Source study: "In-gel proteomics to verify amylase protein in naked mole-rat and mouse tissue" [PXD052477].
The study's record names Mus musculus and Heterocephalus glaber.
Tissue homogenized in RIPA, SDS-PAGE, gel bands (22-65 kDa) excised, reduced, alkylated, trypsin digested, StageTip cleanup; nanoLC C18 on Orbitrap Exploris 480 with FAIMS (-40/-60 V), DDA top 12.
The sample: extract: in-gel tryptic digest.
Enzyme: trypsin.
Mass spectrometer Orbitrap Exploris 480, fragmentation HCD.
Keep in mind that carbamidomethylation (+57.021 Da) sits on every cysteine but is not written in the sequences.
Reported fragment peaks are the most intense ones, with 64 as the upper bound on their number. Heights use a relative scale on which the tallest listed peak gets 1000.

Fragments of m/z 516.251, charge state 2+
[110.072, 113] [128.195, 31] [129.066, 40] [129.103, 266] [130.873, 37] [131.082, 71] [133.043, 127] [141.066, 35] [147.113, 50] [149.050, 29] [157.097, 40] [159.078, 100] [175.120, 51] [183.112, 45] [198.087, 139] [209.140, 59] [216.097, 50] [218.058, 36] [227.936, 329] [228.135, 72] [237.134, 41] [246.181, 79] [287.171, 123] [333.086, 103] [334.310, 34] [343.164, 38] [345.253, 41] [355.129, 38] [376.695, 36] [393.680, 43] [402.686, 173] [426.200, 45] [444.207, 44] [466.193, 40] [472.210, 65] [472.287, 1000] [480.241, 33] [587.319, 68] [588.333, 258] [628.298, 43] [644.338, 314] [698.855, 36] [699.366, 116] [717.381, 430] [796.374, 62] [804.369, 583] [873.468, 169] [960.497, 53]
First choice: AGVCGDPSLR (confidence 0.99)
Molecular formula: C41H70N14O15S; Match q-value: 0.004
Fragment matches:
mz,ion
129.066,b2
129.103,internal-GV-CO
133.043,immonium C(cam)
157.097,internal-GV
175.120,y1
218.058,internal-CG
228.135,b3
333.086,internal-CGD
393.680,y7-H2O²⁺
402.686,y7²⁺
472.287,y4
587.319,y5
644.338,y6
804.369,y7
Probable co-eluting peptide: ASGVEGADVVK/2 at m/z 516.27, with y1 147.113, b2 159.078, b3 216.097, y2 246.181, y3 345.253, b5 444.207, y6 588.333, y7 717.381, y9 873.468, y10 960.497